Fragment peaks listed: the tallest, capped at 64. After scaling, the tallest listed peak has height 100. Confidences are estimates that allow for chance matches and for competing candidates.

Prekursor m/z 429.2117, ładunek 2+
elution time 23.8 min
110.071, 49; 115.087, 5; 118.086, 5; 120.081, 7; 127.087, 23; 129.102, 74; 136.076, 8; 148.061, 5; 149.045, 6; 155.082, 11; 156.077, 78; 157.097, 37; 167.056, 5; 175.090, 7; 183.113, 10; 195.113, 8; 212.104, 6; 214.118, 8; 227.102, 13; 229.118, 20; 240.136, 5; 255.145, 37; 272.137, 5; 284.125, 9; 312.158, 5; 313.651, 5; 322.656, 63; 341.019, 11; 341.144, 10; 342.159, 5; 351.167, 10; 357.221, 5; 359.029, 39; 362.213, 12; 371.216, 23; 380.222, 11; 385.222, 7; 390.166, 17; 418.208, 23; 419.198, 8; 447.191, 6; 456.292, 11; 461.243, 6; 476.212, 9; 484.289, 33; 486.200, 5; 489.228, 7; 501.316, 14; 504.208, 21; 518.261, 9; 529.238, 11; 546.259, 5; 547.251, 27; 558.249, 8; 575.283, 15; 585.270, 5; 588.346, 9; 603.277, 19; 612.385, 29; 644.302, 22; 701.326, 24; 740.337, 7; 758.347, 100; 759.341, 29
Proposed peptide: VGGPEYVH 0.99
Mods: none
Calculated mass: 856.4079 Da
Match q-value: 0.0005
Protein: Serine/threonine-protein phosphatase 2A 65 kDa regulatory subunit A alpha isoform (PPP2R1A, P30153)
Organism: Homo sapiens
What each peak is: 156.077 y1, 255.145 y2, 418.208 y3, 547.251 y4, 644.302 y5, 322.656 y5++, 701.326 y6, 351.167 y6++, 758.347 y7, 157.097 b2, 214.118 b3, 603.277 b6, 529.238 y4-H2O, 313.651 y5-H2O++, 342.159 y6-H2O++, 740.337 y7-H2O, 585.270 b6-H2O, 129.102 a2, 575.283 a6, 127.087 internal-GP-CO, 155.082 internal-GP, 212.104 internal-GGP, 227.102 internal-PE, 284.125 internal-GPE, 341.144 internal-GGPE, 390.166 internal-PEY, 447.191 internal-GPEY, 110.071 immonium H, 136.076 immonium Y

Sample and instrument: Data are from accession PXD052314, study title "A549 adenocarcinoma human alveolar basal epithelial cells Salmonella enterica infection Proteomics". Organisms in this study: Escherichia coli and Homo sapiens. Conditions of this sample: strain: A549; material: cells. Data were acquired on peptides that had not been treated with a protease. Fragmentation by HCD; spectra measured on Orbitrap Exploris 480.